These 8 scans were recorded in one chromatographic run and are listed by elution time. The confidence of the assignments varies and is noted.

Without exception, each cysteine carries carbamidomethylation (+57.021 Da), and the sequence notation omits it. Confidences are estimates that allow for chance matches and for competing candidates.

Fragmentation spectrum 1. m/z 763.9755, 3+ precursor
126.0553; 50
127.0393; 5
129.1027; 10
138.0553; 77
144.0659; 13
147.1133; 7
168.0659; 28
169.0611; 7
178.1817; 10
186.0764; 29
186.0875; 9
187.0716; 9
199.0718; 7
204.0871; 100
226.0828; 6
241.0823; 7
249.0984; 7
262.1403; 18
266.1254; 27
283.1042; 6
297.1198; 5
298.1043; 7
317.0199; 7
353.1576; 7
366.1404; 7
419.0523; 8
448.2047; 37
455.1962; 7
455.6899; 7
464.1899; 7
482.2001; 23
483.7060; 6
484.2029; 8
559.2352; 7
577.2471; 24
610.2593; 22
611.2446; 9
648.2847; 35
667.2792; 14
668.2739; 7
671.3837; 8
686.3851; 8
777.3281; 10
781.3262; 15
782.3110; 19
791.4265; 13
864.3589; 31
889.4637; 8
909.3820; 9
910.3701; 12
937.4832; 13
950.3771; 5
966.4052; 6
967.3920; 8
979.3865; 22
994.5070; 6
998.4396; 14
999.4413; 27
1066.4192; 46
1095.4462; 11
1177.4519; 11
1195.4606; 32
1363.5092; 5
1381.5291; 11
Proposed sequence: HQSEQGNQGQ[+0.9840]ESDSEAEGEDK
ID confidence: strong, 90%
Lower-ranked matches: n/a
Molecular formula: C87H132N28O45; Precursor error: +6.3 ppm; Neutral mass: 2288.905 Da
Explained peaks: 129.10 = y1-H2O; 147.11 = y1; 186.09 = internal QG; 187.07 = internal GQ[+0.9840]; 249.10 = b2-NH3; 262.14 = y2; 266.13 = b2; 297.12 = b5-NH3 2+; 353.16 = b3; 448.20 = y4; 455.20 = b8 2+; 464.19 = b4-H2O; 482.20 = b4; 483.71 = b9 2+; 559.24 = y5-H2O; 577.25 = y5; 610.26 = b5; 648.28 = y6; 667.28 = b6; 777.33 = y7; 781.33 = b7; 864.36 = y8; 909.38 = b8; 966.41 = b9; 979.39 = y9; 1066.42 = y10; 1095.45 = b10; 1177.45 = y11-H2O; 1195.46 = y11; 1363.51 = y13-H2O; 1381.53 = y13

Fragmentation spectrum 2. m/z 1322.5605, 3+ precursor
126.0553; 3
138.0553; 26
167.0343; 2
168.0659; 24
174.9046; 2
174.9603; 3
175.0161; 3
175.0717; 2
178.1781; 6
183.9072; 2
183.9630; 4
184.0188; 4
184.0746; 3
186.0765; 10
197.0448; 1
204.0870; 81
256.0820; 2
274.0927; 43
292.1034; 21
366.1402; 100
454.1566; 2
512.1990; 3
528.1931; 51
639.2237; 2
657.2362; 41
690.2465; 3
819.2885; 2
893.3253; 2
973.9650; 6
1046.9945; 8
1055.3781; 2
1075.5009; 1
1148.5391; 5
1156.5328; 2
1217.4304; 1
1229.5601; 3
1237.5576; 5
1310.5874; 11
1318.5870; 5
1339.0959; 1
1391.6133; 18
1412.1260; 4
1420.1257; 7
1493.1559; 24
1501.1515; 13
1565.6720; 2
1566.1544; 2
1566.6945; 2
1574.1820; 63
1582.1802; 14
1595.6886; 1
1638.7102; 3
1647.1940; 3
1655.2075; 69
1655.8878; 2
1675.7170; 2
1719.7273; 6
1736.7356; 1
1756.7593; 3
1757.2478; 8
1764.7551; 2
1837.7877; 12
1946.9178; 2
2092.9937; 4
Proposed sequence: EEDLEDKNNFGAEPPHQN[+0.9840]GECYPNEKNSVNM[+15.9949]DLD
ID confidence: very weak, 35%
Lower-ranked matches: EEDLEDKN[+0.9840]NFGAEPPHQNGECYPNEKNSVNM[+15.9949]DLD, very weak, 10%; EEDLEDKNNFGAEPPHQNGECYPNEKNSVNM[+15.9949]DLD selected as M+1, very weak, 5%; EEDLEDKNN[+0.9840]FGAEPPHQNGECYPNEKNSVNM[+15.9949]DLD, very weak, 5%
The extra dalton could be deamidation or an isotope peak.
Neutral mass: 3964.660 Da
Explained peaks under the best match: 1391.61 = y12; 1675.72 = y29 2+

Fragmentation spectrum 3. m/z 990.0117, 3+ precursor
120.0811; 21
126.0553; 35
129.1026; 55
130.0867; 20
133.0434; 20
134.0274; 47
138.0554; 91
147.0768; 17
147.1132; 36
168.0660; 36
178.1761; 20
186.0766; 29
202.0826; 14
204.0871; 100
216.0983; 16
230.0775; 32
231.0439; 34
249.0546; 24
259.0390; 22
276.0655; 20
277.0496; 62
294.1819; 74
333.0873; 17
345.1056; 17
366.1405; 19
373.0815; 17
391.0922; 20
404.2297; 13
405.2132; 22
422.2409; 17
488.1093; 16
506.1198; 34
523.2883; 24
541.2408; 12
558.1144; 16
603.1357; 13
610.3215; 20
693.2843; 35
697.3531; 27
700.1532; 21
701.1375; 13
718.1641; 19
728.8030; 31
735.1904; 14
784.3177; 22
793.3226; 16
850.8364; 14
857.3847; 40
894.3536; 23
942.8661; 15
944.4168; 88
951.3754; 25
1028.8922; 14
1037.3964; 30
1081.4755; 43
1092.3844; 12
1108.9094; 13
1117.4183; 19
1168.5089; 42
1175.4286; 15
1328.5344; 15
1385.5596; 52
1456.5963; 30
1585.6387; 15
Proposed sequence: CDN[+0.9840]DNDCGDNSDEAGCSHSCSSTQFK
ID confidence: very strong, 98%
Lower-ranked matches: n/a
Molecular formula: C109H162N36O54S4; Precursor error: +7.2 ppm; Neutral mass: 2967.013 Da
Explained peaks: 120.08 = immonium F; 129.10 = y1-H2O; 130.09 = y1-NH3; 133.04 = a1; 147.11 = y1; 202.08 = internal NS; 230.08 = internal DN; 276.07 = b2; 294.18 = y2; 333.09 = internal DCG; 345.11 = internal N[+0.9840]DN; 373.08 = b3-H2O; 391.09 = b3; 404.23 = y3-H2O; 405.21 = y3-NH3; 422.24 = y3; 488.11 = b4-H2O; 506.12 = b4; 523.29 = y4; 541.24 = y9 2+; 603.14 = b5-NH3; 610.32 = y5; 693.28 = y12 2+; 697.35 = y6; 718.16 = b6-NH3; 728.80 = y13 2+; 735.19 = b6; 784.32 = y14-H2O 2+; 793.32 = y14 2+; 850.84 = y15 2+; 857.38 = y7; 894.35 = y16 2+; 942.87 = y17-NH3 2+; 944.42 = y8; 951.38 = y17 2+; 1028.89 = y19-NH3 2+; 1037.40 = y19 2+; 1081.48 = y9; 1108.91 = y20-NH3 2+; 1117.42 = y20 2+; 1168.51 = y10; 1328.53 = y11; 1385.56 = y12; 1456.60 = y13; 1585.64 = y14

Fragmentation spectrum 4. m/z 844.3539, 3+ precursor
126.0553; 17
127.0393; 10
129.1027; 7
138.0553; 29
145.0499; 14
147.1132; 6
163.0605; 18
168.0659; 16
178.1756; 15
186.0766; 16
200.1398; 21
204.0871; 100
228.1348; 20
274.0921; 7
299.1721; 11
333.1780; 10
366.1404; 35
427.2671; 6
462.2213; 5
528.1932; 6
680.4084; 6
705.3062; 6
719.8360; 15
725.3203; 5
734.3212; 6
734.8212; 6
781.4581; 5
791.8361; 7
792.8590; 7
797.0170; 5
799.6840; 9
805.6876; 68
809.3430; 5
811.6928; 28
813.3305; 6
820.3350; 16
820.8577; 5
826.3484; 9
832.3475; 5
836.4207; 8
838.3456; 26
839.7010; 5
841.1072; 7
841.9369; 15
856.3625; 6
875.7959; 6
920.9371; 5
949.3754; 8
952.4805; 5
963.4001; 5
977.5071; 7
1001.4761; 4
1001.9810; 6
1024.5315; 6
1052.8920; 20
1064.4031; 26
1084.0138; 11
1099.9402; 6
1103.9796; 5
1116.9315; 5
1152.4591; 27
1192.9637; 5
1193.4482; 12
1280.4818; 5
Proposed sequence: NLAKPGVTS[+79.9663]TSDSEDEDDQEGEK
ID confidence: very weak, 35%
Lower-ranked matches: NLAKPGVTST[+79.9663]SDSEDEDDQEGEK, very weak, 30%; NLAKPGVTSTS[+79.9663]DSEDEDDQEGEK, very weak, 30%
These differ only in where the modification sits.
Neutral mass: 2530.040 Da
Explained peaks under the best match: 129.10 = y1-H2O; 147.11 = y1; 200.14 = a2; 228.13 = b2; 299.17 = b3; 333.18 = y3; 427.27 = b4; 462.22 = y4; 680.41 = b7; 705.31 = y6; 725.32 = b14-H2O 2+; 734.32 = b14 2+; 734.82 = b14 2+ isotope; 781.46 = b8; 791.84 = b15 2+; 811.69 = parent-H3PO4 3+; 820.34 = y7; 838.35 = parent-H2O 3+; 856.36 = b16 2+; 875.80 = y15 2+; 949.38 = y8; 1052.89 = y19 2+; 1064.40 = y9; 1099.94 = b20 2+; 1116.93 = y20 2+; 1152.46 = y21 2+; 1192.96 = b22 2+; 1193.45 = y10; 1280.48 = y11

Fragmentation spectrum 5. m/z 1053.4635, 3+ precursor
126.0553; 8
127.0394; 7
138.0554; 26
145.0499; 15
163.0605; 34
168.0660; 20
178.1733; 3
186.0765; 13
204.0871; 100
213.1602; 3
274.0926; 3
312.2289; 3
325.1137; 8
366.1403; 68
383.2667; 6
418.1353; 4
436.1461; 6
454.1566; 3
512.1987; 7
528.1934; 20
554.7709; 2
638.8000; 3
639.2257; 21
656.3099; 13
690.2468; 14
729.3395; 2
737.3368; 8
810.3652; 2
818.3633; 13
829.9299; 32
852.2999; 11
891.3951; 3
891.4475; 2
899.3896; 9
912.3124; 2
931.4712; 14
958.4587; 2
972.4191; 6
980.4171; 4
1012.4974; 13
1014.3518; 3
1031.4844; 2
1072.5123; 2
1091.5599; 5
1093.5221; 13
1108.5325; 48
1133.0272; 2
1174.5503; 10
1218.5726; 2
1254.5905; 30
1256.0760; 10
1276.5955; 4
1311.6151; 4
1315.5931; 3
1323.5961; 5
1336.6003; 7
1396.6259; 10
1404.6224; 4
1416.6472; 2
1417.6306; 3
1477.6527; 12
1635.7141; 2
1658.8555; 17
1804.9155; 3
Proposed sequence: VQHCHYCGGSGM[+15.9949]ETINTGPFVMRSTCR
ID confidence: very weak, 20%
Lower-ranked matches: QCENTEGGYRCICAEGYKQM[+15.9949]EGICVK selected as M+2, very weak, 15%
More than one sequence is compatible with the scan.
Neutral mass: 3157.369 Da
Explained peaks under the best match: 656.31 = y11 2+; 810.37 = y6; 958.46 = y16 2+; 1311.62 = y11

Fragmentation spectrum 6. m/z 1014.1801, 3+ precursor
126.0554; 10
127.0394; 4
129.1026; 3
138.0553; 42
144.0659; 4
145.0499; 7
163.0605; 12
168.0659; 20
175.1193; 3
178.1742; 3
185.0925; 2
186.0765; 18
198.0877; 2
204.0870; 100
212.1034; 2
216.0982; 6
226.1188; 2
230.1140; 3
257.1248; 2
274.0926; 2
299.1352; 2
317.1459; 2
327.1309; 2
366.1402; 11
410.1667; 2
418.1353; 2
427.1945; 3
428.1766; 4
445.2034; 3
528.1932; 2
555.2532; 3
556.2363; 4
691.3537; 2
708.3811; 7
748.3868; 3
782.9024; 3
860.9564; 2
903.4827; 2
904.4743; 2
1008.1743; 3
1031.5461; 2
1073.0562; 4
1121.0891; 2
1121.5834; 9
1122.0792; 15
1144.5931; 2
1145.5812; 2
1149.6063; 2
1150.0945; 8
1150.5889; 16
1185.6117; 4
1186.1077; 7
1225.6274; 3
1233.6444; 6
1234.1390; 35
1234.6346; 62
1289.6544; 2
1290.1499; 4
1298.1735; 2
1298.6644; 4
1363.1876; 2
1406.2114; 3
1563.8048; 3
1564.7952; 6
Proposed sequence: QTSQQPAGPPAQQRPPPQ[+0.9840]GGPPQPGPGPQR selected as M+1
ID confidence: weak, 40%
Lower-ranked matches: QTSQQPAGPPAQQ[+0.9840]RPPPQGGPPQ[+0.9840]PGPGPQR, very weak, 10%; QTSQQPAGPPAQ[+0.9840]QRPPPQGGPPQ[+0.9840]PGPGPQR, very weak, 10%; QTSQQ[+0.9840]PAGPPAQQRPPPQGGPPQ[+0.9840]PGPGPQR, very weak, 10%
Neutral mass: 3039.518 Da (M+1 peak)
Explained peaks under the best match: 175.12 = y1; 212.10 = b2-H2O; 226.12 = internal PAG; 230.11 = b2; 299.14 = b3-H2O; 317.15 = b3; 427.19 = b4-H2O; 428.18 = b4-NH3; 445.20 = b4; 555.25 = b5-H2O; 556.24 = b5-NH3; 691.35 = y7-NH3; 708.38 = y7; 782.90 = y16 2+; 860.96 = y17 2+; 1008.17 = parent-NH3 3+; 1073.06 = y21 2+; 1121.58 = y22 2+; 1122.08 = y22 2+ isotope; 1144.59 = y12; 1150.09 = y23 2+; 1150.59 = y23 2+ isotope; 1185.61 = y24 2+; 1186.11 = y24 2+ isotope; 1225.63 = y25-NH3 2+; 1234.14 = y25 2+; 1234.63 = y25 2+ isotope; 1289.65 = y26-NH3 2+; 1290.15 = y26-NH3 2+ isotope; 1298.17 = y26 2+; 1298.66 = y26 2+ isotope; 1564.80 = y16

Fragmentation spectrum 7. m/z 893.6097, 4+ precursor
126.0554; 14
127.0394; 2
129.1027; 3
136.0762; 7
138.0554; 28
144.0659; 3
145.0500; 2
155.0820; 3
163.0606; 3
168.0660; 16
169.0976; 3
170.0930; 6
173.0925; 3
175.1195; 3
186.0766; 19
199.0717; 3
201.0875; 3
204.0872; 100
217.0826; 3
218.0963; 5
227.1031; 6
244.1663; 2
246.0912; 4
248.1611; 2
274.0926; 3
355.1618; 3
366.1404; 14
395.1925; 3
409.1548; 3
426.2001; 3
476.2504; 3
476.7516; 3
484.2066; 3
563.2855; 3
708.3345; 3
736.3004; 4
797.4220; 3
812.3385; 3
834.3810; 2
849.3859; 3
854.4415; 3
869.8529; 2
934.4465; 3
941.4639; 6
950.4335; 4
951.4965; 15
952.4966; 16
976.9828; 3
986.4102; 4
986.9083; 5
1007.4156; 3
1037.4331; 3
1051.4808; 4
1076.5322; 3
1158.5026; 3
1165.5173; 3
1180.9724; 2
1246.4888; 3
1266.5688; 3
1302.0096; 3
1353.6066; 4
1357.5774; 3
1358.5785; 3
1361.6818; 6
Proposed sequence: NMYSGGENVQMN[+0.9840]GDTPHDGGHGGGGHGDCEELQ[+0.9840]R
ID confidence: strong, 85%
Lower-ranked matches: n/a
Molecular formula: C140H207N47O58S3; Precursor error: +6.8 ppm; Neutral mass: 3570.410 Da
Explained peaks: 136.08 = immonium Y; 175.12 = y1; 218.10 = a2; 246.09 = b2; 409.15 = b3; 812.34 = y16 2+; 869.85 = y17 2+; 986.91 = y19 2+; 1007.42 = y8; 1037.43 = y20 2+; 1180.97 = y23 2+; 1246.49 = y24 2+; 1302.01 = y25-NH3 2+

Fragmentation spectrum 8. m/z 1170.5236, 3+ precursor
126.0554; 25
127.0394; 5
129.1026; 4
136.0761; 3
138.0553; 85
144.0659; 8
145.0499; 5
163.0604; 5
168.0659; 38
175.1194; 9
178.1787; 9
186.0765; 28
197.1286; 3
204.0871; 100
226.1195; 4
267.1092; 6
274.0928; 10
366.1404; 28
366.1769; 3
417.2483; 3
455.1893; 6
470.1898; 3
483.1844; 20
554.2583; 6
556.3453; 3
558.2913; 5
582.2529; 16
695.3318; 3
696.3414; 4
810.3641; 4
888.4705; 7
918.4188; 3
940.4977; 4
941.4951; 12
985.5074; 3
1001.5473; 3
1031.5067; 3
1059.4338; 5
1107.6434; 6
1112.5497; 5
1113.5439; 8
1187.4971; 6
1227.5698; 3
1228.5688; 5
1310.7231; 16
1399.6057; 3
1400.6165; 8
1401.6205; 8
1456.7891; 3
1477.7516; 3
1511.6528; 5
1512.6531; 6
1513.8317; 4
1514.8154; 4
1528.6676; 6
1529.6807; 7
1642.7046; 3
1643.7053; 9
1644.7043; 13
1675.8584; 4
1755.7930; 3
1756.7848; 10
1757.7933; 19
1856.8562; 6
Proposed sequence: REESPMDVDQPS[+79.9663]PSAQDTQSIVISDGTPQGEK selected as M+1
ID confidence: very weak, 30%
Lower-ranked matches: REESPMDVDQPSPSAQDTQS[+79.9663]IVISDGTPQGEK selected as M+1, very weak, 15%; REESPMDVDQPSPSAQDT[+79.9663]QSIVISDGTPQGEK selected as M+1, very weak, 5%; REESPMDVDQPSPS[+79.9663]AQDTQSIVISDGTPQGEK selected as M+1, very weak, 5%
These differ only in where the modification sits.
Neutral mass: 3508.549 Da (M+1 peak)
Explained peaks under the best match: 129.10 = y1-H2O; 558.29 = y5; 582.25 = b5-NH3; 918.42 = y9; 1031.51 = y10; 1059.43 = b9; 1112.55 = y11-H2O; 1113.54 = y11-NH3; 1187.50 = b10; 1856.86 = y18-NH3

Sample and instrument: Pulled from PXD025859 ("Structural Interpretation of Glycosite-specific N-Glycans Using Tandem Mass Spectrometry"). Proteins reduced (DTT), alkylated (iodoacetamide), trypsin digested twice, desalted on C18/HLB; intact glycopeptides enriched by Oasis MAX and/or ZIC-HILIC in different orders; some treated with exoglycosidases; LC-MS/MS on Orbitrap Fusion Lumos with stepped collision energy. The sample: organism: Mus musculus; material: brain; treatment: untreated; extract: MAX glycopeptide enrichment. Protease used: trypsin. Instrument: Orbitrap Fusion Lumos, HCD.